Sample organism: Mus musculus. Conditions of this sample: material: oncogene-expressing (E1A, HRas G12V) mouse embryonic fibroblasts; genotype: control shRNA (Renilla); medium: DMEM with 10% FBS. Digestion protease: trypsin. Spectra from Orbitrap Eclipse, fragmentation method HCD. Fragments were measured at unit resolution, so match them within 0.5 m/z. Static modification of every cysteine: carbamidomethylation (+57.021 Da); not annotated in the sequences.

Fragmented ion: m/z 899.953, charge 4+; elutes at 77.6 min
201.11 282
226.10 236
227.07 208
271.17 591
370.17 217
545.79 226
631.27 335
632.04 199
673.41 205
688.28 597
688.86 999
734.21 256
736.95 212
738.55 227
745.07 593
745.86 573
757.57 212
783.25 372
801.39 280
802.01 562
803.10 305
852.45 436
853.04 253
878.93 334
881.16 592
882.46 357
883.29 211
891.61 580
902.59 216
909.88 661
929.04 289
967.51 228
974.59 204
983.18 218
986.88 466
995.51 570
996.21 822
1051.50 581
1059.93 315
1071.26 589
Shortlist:
1) GNVVALVHDTEGATDEGNDTLLN[+0.9840]GLSHQSHLILR	moderate, 75%
2) another sequence or form	very low, 25%
Matched peaks: 201.11 y3++; 271.17 b3; 370.17 b4; 545.79 y9++; 738.55 y6; 745.07 y13++ or y20+++; 801.39 y14++; 983.18 b29+++; 995.51 y18++; 1059.93 y19++